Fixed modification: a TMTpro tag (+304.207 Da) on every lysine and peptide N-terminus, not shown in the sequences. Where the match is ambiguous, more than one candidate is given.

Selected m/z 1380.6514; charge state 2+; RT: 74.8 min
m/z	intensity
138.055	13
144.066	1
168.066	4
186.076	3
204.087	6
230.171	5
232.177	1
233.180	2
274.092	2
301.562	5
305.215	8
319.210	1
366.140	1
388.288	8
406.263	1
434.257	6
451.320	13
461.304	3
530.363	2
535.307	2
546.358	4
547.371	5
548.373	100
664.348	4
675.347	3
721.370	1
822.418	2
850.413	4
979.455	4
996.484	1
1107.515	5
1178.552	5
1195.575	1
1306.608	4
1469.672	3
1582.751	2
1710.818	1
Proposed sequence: ETEGEEQAQLLHVSSPNLASDSD - 90%
Modified residues: only the fixed ones
Molecular formula: C108[13C]7H183N29[15N]2O47
Calculated mass: 2759.3058 Da
Precursor mass error: -6.4 ppm
Explained intensity: 20%
Bonds covered: 9 of 22
Taxon: Mus musculus
Measured neutral mass: 2759.288 Da
Cleavage: one end was not made by the enzyme
Peaks accounted for:
138.055	13	n/a
144.066	1	n/a
168.066	4	n/a
186.076	3	n/a
204.087	6	n/a
230.171	5	n/a
232.177	1	n/a
233.180	2	n/a
274.092	2	n/a
301.562	5	n/a
305.215	8	cleaved tag
319.210	1	n/a
366.140	1	n/a
388.288	8	n/a
406.263	1	a1+
434.257	6	b1+
451.320	13	n/a
461.304	3	n/a
530.363	2	n/a
535.307	2	b2+
546.358	4	n/a
547.371	5	n/a
548.373	100	n/a
664.348	4	b3+
675.347	3	n/a
721.370	1	b4+
822.418	2	a5+
850.413	4	b5+
979.455	4	b6+
996.484	1	n/a
1107.515	5	b7+
1178.552	5	b8+
1195.575	1	n/a
1306.608	4	b9+
1469.672	3	n/a
1582.751	2	n/a
1710.818	1	n/a

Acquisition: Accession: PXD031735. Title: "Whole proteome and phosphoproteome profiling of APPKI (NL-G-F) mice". Sample origin: Mus musculus. Experimental condition: material: brain. Digested with trypsin. Acquisition: HCD on Q Exactive HF.